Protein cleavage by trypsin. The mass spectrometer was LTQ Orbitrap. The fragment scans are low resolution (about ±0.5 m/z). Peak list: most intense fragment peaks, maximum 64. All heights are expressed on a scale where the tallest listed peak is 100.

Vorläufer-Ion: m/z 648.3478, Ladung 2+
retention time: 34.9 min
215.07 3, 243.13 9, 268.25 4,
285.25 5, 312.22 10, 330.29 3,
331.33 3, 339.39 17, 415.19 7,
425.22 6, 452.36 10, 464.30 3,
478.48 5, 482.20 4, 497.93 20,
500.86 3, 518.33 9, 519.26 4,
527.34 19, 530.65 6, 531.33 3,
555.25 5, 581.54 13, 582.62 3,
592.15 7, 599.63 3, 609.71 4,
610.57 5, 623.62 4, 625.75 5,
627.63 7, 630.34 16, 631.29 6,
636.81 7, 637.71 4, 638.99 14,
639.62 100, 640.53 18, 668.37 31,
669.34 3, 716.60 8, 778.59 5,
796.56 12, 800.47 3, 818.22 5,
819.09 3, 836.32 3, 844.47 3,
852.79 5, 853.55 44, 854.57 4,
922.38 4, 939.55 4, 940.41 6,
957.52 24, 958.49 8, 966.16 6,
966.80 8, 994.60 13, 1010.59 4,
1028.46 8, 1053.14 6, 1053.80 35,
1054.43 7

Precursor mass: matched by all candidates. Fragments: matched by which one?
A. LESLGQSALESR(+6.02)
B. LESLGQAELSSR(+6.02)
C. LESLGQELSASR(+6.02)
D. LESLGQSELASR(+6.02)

D - LESLGQSELASR(+6.02).

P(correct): 99%
Peak annotations:
639.62 p-H2O++
853.55 y8
1053.80 y10
668.37 y6
957.52 b9
527.34 y10++
339.39 y3
581.54 y5
796.56 y7
452.36 y4
312.22 b3-H2O
518.33 y10-H2O++
243.13 b2
958.49 b9 isotope
1028.46 b10
966.80 y9
425.22 b4-H2O
778.59 y7-H2O
939.55 b9-H2O
1010.59 b10-H2O
268.25 y2
854.57 y8 isotope
330.29 b3
582.62 y5 isotope
844.47 b8
669.34 y6 isotope